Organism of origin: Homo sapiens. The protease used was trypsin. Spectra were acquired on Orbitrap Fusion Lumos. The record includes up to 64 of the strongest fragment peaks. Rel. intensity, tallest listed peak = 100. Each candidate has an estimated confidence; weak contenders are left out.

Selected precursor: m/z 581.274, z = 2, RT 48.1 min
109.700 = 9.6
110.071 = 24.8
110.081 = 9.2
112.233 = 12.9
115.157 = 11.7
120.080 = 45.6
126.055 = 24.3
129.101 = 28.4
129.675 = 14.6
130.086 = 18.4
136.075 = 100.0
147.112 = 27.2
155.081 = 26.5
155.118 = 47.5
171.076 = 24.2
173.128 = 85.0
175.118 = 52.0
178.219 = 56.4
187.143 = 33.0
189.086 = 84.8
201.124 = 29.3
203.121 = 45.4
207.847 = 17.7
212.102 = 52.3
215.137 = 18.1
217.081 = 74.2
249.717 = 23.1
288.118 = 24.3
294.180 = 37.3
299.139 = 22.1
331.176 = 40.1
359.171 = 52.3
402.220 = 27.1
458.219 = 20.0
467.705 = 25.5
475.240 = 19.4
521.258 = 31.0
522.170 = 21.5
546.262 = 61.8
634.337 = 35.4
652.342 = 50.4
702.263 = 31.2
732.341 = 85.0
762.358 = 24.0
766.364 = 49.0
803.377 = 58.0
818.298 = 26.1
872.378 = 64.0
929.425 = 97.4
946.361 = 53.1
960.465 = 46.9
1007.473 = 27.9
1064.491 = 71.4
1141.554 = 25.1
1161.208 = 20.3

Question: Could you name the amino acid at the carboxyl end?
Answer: R, that is, arginine.

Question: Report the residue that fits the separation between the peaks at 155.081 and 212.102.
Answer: A residue mass of 57.021, that of glycine (G), matches the observed gap of 57.021.

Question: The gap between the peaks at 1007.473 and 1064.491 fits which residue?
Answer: For a gap of 57.018, the match is glycine (G), with residue mass 57.021.

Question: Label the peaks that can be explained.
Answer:
175.118 y1 +R
546.262 y5
732.341 y6 +W
803.377 y7 +A
1007.473 y9 +GF
1064.491 y10 +G
155.081 b2 +PG
212.102 b3 +G
359.171 b4 +F
331.176 a4
120.080 imm(F)

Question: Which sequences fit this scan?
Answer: PGGFAWGEGQR (0.99)

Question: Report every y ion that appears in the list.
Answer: y1, y5, y6, y7, y9 and y10.

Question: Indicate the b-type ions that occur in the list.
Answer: b2, b3 and b4.

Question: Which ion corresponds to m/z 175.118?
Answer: What appears at m/z 175.118 is y1, namely the last residue (R), charge 1+.

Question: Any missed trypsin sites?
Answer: Count: 0.